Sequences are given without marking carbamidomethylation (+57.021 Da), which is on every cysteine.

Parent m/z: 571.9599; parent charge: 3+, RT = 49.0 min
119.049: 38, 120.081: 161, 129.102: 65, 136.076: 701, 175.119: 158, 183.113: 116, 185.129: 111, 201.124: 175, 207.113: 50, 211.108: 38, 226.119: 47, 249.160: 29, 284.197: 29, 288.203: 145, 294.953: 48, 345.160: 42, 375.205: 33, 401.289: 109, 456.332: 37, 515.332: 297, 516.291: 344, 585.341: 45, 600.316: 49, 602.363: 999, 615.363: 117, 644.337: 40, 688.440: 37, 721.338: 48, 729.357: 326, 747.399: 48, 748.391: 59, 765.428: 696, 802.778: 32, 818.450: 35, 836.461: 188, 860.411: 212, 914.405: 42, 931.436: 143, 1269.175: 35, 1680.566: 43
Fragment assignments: y1 +R at 175.119; y2 +L at 288.203; y3 +L at 401.289; y4 +N at 515.332; y5 +S at 602.363; y6 +Y at 765.428; y7 +A at 836.461; y5-NH3 at 585.341; y7-H2O at 818.450; b2-H2O at 211.108; b5-H2O at 600.316; b6-H2O at 729.357; b8-H2O at 931.436; a2 at 201.124; imm F at 120.081; imm Y at 136.076
Peptide matches:
#1 EVNKFQ[Deamidated]MAYSNLLR: 90%
#2 EVN[Deamidated]KFQMAYSNLLR: 10%
Modifications: deamidation on Q6
Protein's organism: Homo sapiens
Order taken from the database: E1-M7

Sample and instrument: Species sampled: Homo sapiens. The protein sample was treated with trypsin for digestion. Note that fragmentation was by HCD.